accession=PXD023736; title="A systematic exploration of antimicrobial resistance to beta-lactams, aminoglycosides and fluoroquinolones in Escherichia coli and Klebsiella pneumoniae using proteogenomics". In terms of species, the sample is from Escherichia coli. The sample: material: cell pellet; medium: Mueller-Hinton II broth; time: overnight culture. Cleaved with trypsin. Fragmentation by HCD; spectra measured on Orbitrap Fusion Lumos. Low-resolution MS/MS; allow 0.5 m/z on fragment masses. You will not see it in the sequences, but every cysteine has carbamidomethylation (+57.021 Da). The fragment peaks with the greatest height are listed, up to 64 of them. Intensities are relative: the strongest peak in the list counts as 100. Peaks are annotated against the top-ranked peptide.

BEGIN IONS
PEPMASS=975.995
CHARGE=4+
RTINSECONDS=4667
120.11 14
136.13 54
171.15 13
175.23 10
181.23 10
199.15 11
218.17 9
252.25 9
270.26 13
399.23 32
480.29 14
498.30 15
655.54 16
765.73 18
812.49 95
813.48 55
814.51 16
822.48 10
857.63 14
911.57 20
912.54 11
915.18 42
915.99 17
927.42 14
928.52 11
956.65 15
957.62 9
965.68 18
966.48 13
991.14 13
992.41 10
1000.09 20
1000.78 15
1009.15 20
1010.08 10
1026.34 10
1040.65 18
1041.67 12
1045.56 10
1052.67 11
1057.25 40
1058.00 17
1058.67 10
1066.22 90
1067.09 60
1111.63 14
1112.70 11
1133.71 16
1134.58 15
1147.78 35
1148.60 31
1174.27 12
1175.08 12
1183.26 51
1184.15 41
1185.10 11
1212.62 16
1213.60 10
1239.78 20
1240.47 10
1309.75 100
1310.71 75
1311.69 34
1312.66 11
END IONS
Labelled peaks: 120.11 is immonium F | 136.13 is immonium Y | 175.23 is y1 | 655.54 is y12 2+ | 812.49 is y7 | 813.48 is y7 13C | 857.63 is b15 2+ | 911.57 is y8 | 912.54 is y8 13C | 915.18 is b16 2+ | 956.65 is b17-H2O 2+ | 965.68 is b17 2+ | 1000.09 is b18-H2O 2+ | 1009.15 is b18 2+ | 1040.65 is y9 | 1041.67 is y9 13C | 1045.56 is b9 | 1066.22 is b19 2+ | 1111.63 is y10 | 1112.70 is y10 13C | 1147.78 is b20 2+ | 1183.26 is b21 2+ | 1212.62 is y11 | 1213.60 is y11 13C | 1240.47 is b22 2+ | 1309.75 is y12 | 1310.71 is y12 13C
Potential peptides:
  FAGDLFHTRPLEEEADTSN[Deamidated]YALIPTAEVPLTNLVR 50%
  FAGDLFHTRPLEEEADTSNYALIPTAEVPLTNLVR via the M+1 peak 30%
Observed mass: 3899.951 Da